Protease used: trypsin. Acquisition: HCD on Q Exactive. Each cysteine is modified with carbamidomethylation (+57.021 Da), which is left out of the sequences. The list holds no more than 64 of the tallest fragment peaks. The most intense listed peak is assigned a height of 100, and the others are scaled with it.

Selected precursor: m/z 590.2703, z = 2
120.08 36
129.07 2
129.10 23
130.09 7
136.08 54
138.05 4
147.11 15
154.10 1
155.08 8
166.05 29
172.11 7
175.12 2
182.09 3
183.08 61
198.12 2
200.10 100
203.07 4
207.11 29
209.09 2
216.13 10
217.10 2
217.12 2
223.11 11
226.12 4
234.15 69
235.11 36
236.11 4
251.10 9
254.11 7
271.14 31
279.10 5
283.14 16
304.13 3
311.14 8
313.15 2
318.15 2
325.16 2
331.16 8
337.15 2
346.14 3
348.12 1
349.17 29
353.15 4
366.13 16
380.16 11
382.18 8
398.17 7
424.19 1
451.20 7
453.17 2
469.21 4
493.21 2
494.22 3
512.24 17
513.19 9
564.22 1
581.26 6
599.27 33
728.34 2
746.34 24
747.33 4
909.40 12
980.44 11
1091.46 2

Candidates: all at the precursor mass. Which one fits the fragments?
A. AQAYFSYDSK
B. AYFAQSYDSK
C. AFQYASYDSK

Best fit: A
The counts of b and y ions that match are 10 for A, 7 for B and 5 for C.

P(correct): 0.99
Assignments:
147.11 → y(1) +K
234.15 → y(2) +S
349.17 → y(3) +D
512.24 → y(4) +Y
599.27 → y(5) +S
746.34 → y(6) +F
909.40 → y(7) +Y
980.44 → y(8) +A
200.10 → b(2) +AQ
271.14 → b(3) +A
129.10 → y(1)-H2O
130.09 → y(1)-NH3
216.13 → y(2)-H2O
217.12 → y(2)-NH3
331.16 → y(3)-H2O
494.22 → y(4)-H2O
1091.46 → y(9)-NH3
182.09 → b(2)-H2O
183.08 → b(2)-NH3
254.11 → b(3)-NH3
172.11 → a(2)
203.07 → internal-DS
207.11 → internal-AY-CO
223.11 → internal-SY-CO
235.11 → internal-AY
251.10 → internal-SY
279.10 → internal-YD
283.14 → internal-YF-CO
311.14 → internal-YF
348.12 → internal-SYD-H2O
366.13 → internal-SYD
380.16 → internal-YFS-H2O
382.18 → internal-AYF
398.17 → internal-YFS
453.17 → internal-SYDS
469.21 → internal-AYFS
120.08 → imm F
136.08 → imm Y